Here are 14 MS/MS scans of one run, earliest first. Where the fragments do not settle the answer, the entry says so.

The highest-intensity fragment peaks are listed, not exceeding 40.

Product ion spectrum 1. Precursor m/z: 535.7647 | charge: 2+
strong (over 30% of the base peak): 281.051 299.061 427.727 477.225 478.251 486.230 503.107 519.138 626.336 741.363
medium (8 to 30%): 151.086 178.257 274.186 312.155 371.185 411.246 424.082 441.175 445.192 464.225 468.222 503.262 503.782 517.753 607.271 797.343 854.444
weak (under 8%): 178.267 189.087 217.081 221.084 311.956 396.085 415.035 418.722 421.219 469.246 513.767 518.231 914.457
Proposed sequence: DTIDSQHRV
Est. probability: 0.99
Other candidates: nothing close
Monoisotopic mass: 1069.5152 Da | Mass error: -0.4 ppm | Residues whose order the peaks leave open: S5-Q6
Matched peaks:
189.09	a2
217.08	b2
274.19	y2
312.16	b3-H2O
371.19	y6++
411.25	y3
418.72	y7-H2O++
427.73	y7++
445.19	b4
468.22	b8-H2O++
469.25	y8-H2O++
477.23	b8++
478.25	y8++
626.34	y5
741.36	y6
797.34	b7
854.44	y7

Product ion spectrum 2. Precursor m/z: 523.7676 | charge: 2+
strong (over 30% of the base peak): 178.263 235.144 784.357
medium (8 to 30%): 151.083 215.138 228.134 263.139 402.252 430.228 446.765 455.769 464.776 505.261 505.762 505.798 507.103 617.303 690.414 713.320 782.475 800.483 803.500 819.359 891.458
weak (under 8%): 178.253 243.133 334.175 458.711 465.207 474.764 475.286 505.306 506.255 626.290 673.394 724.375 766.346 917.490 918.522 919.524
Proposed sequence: KVSDGIYQH
Est. probability: 0.90
Other candidates: nothing close
Monoisotopic mass: 1045.5193 Da | Mass error: +1.3 ppm | Residues whose order the peaks leave open: K1-V2, S3-D4, G5-Q8
Matched peaks:
430.23	b4
617.30	y5
819.36	y7
891.46	b8
Probable second peptide in the scan: EIISKTKQV [z=2] - b2 243.13, y4 475.29, y6 690.41, b7 800.48, y7 803.50

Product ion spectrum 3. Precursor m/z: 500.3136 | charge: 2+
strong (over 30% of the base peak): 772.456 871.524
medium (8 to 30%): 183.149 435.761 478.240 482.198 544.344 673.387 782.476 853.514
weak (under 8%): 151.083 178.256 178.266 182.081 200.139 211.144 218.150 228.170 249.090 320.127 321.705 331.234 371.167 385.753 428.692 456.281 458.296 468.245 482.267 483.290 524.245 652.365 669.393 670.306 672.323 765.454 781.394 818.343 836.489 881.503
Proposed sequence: KVVENVIAK
Est. probability: 0.99
Other candidates: nothing close
Monoisotopic mass: 998.6124 Da | Mass error: +0.2 ppm | Residues whose order the peaks leave open: N5-V6
Matched peaks:
200.14	y2-H2O
211.14	b2-NH3
218.15	y2
228.17	b2
331.23	y3
456.28	b4
544.34	y5
652.37	b6-NH3
669.39	b6
673.39	y6
765.45	b7-NH3
772.46	y7
782.48	b7
836.49	b8-NH3
853.51	b8
871.52	y8

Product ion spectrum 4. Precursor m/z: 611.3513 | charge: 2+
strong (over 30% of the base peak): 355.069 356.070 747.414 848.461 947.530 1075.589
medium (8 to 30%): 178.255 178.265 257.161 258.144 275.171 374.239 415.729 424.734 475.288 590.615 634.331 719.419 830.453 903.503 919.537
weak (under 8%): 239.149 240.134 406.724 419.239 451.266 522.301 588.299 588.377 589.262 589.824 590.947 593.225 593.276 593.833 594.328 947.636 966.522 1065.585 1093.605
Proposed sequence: RVYSQITVQK
Est. probability: 0.99
Other candidates: nothing close
Monoisotopic mass: 1220.6877 Da | Mass error: +0.3 ppm | Residues whose order the peaks leave open: S4-Q5
Matched peaks:
239.15	b2-NH3
257.16	y2-H2O
258.14	y2-NH3
275.17	y2
374.24	y3
415.73	b7-H2O++
419.24	b3
424.73	b7++
475.29	y4
588.38	y5
634.33	b5
719.42	a6
747.41	b6
830.45	b7-H2O
848.46	b7
919.54	a8
947.53	b8
966.52	y8
1065.59	y9
1075.59	b9

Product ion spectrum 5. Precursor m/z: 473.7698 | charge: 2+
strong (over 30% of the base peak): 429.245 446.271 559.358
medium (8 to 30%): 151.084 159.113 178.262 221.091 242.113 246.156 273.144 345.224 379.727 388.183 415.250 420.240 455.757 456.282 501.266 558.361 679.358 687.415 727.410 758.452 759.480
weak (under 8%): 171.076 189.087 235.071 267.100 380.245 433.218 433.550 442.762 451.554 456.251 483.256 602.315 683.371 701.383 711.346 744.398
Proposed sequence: STAQITVRA
Est. probability: 0.99
Other candidates: nothing close
Monoisotopic mass: 945.5243 Da | Mass error: +0.7 ppm | Residues whose order the peaks leave open: S1-T2
Matched peaks:
171.08	b2-H2O
189.09	b2
242.11	b3-H2O
246.16	y2
345.22	y3
379.73	y7++
388.18	b4
420.24	b8-H2O++
429.25	b8++
446.27	y4
483.26	b5-H2O
501.27	b5
559.36	y5
602.32	b6
683.37	b7-H2O
687.42	y6
701.38	b7
758.45	y7

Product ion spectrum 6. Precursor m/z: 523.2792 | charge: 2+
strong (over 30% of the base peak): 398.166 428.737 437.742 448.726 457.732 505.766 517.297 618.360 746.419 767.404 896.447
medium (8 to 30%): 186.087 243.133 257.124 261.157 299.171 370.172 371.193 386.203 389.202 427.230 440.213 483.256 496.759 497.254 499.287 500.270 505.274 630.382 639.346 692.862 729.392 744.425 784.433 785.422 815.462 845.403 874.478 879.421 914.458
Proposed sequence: ETANLKQEL
Est. probability: 0.99
Other candidates: nothing close
Monoisotopic mass: 1044.5451 Da | Mass error: -1.2 ppm | Residues whose order the peaks leave open: E1-T2
Matched peaks:
186.09	internal-AN
243.13	y2-H2O
371.19	y3-H2O
386.20	internal-KQE
389.20	y3
398.17	b4-H2O
448.73	b8-H2O++
457.73	b8++
499.29	y4-H2O
500.27	y4-NH3
517.30	y4
630.38	y5
639.35	b6-H2O
744.43	y6
767.40	b7-H2O
785.42	b7
815.46	y7
896.45	b8-H2O
914.46	b8
Probable second peptide in the scan: AVQQPFINK [z=2] - y2 261.16, b3 299.17, b4 427.23, y5 618.36, y6 746.42, b7 784.43, y7 874.48

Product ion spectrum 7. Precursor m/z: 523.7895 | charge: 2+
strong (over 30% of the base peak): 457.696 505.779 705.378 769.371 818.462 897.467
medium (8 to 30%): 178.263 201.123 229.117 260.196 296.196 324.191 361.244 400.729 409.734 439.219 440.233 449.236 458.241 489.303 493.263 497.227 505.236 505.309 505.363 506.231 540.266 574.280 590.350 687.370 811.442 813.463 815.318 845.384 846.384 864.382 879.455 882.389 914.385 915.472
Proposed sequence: EVIDTQTKL
Est. probability: 0.99
Other candidates: nothing close
Monoisotopic mass: 1045.5655 Da | Mass error: -1.0 ppm | Residues whose order the peaks leave open: E1-V2
Matched peaks:
201.12	a2
229.12	b2
260.20	y2
324.19	b3-H2O
361.24	y3
400.73	y7-H2O++
409.73	y7++
439.22	b4-H2O
449.24	b8-H2O++
458.24	b8++
489.30	y4
540.27	b5-H2O
590.35	y5
687.37	y6-H2O
705.38	y6
769.37	b7-H2O
818.46	y7
897.47	b8-H2O
915.47	b8

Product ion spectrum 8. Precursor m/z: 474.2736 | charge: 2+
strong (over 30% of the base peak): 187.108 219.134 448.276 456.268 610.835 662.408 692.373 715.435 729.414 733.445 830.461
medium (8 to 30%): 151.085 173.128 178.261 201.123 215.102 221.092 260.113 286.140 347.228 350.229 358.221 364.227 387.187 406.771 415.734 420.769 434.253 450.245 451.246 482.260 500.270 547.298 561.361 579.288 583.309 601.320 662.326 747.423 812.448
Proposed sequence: DVATITKTV
Est. probability: 0.99
Other candidates: nothing close
Monoisotopic mass: 946.5335 Da | Mass error: -0.9 ppm | Residues whose order the peaks leave open: D1-V2
Matched peaks:
187.11	a2
201.12	y2-H2O
215.10	b2
219.13	y2
286.14	b3
347.23	y3
358.22	y7-H2O++
387.19	b4
415.73	b8++
448.28	y4
482.26	b5-H2O
500.27	b5
561.36	y5
583.31	b6-H2O
601.32	b6
662.41	y6
715.44	y7-H2O
729.41	b7
733.45	y7
812.45	b8-H2O
830.46	b8

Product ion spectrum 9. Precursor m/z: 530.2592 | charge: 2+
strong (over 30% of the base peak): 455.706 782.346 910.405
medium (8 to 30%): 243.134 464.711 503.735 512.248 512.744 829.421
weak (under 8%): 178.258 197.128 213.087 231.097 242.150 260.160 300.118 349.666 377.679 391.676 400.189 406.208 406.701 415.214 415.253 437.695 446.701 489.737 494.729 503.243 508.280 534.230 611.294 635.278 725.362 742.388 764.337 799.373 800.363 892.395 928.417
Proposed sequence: ETSPHTFQL
Est. probability: 0.99
Other candidates: nothing close
Monoisotopic mass: 1058.5033 Da | Mass error: +0.5 ppm | Residues whose order the peaks leave open: E1-T2, P4-H5, T6-F7
Matched peaks:
213.09	b2-H2O
231.10	b2
242.15	y2-H2O
243.13	y2-NH3
260.16	y2
300.12	b3-H2O
391.68	b7-H2O++
406.21	y7-H2O++
406.70	y7-NH3++
415.21	y7++
455.71	b8-H2O++
464.71	b8++
508.28	y4
534.23	b5-H2O
611.29	internal-PHTFQ
635.28	b6-H2O
725.36	y6-NH3
742.39	y6
782.35	b7-H2O
800.36	b7
829.42	y7
910.41	b8-H2O
928.42	b8

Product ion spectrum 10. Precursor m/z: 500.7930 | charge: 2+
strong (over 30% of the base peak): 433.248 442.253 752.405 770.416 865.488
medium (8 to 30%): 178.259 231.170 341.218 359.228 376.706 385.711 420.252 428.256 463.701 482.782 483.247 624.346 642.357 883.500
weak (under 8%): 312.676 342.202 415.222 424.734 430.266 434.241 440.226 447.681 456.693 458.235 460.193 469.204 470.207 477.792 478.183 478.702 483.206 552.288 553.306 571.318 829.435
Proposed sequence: ETARIAQLV
Est. probability: 0.99
Other candidates: nothing close
Monoisotopic mass: 999.5713 Da | Mass error: +0.2 ppm | Residues whose order the peaks leave open: E1-R4
Matched peaks:
231.17	y2
312.68	b6-H2O++
341.22	y3-H2O
342.20	y3-NH3
359.23	y3
376.71	b7-H2O++
385.71	b7++
430.27	y4
433.25	b8-H2O++
440.23	b4-H2O
442.25	b8++
458.24	b4
553.31	b5-H2O
571.32	b5
624.35	b6-H2O
642.36	b6
752.41	b7-H2O
770.42	b7
865.49	b8-H2O
883.50	b8

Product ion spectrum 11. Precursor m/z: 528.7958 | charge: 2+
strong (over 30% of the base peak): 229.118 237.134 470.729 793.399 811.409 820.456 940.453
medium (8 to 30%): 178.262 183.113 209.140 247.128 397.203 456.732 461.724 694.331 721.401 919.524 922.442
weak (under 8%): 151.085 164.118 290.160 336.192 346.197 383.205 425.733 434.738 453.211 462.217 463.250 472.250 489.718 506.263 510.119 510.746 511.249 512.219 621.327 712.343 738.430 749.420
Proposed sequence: HVAKIGDFGL
Est. probability: 0.99
Other candidates: nothing close
Monoisotopic mass: 1055.5764 Da | Mass error: +0.6 ppm | Residues whose order the peaks leave open: I5-D7
Matched peaks:
209.14	a2
237.13	b2
290.16	b3-H2O
336.19	y3
425.73	b8-H2O++
434.74	b8++
463.25	b9++
621.33	y6
721.40	b7
749.42	y7
820.46	y8
919.52	y9

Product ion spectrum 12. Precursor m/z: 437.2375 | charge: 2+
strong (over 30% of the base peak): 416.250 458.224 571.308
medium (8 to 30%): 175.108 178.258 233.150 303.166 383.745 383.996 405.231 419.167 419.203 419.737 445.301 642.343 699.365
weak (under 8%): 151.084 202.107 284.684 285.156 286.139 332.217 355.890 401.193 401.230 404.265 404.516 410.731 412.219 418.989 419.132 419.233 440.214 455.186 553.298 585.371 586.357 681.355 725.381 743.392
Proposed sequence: DATGLIQGV
Est. probability: 0.80
Other candidates: NLTELQGV (prob. 0.15)
The fragments do not clearly separate these candidates.
Matched peaks for the leading candidate:
175.11	y2
285.16	y3-H2O
286.14	y3-NH3
303.17	y3
416.25	y4
440.21	b5-H2O
458.22	b5
553.30	b6-H2O
571.31	b6
586.36	y6
681.36	b7-H2O
699.37	b7

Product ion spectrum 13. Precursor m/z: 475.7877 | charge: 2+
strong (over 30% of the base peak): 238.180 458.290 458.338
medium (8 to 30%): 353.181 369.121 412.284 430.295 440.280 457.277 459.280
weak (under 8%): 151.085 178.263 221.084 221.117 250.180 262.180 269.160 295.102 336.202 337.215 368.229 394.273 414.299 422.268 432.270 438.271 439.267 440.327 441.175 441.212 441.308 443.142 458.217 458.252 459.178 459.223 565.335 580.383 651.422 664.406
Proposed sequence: EAVALVVHL
Est. probability: 0.90
Other candidates: nothing close
Monoisotopic mass: 949.5597 Da | Mass error: +1.2 ppm | Residues whose order the peaks leave open: E1-V3, L5-V6, H8-L9
Matched peaks:
269.16	y2
353.18	b4-H2O
368.23	y3
565.34	b6-H2O
580.38	y5
651.42	y6
664.41	b7-H2O

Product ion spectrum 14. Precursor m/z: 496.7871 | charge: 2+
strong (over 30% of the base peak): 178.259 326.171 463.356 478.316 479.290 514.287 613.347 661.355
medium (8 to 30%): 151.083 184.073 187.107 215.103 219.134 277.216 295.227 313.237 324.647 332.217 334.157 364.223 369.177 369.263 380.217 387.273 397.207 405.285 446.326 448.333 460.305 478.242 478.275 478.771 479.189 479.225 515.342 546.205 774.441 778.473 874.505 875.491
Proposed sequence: DVVSLFITV
Est. probability: 0.99
Other candidates: nothing close
Monoisotopic mass: 991.5590 Da | Mass error: +0.7 ppm | Residues whose order the peaks leave open: D1-V2, V3-L5
Matched peaks:
187.11	a2
215.10	b2
219.13	y2
332.22	y3
479.29	y4
514.29	b5
661.36	b6
774.44	b7
778.47	y7
875.49	b8

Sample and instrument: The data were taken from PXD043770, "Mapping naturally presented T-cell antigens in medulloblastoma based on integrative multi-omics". The biological material was derived from Homo sapiens. The sample: material: brain tumor tissue; clinical group: medulloblastoma; extract: HLA class I immunoprecipitation (W6/32). The samples were not digested with a protease. The instrument was Orbitrap Fusion Lumos, and the fragmentation method was CID.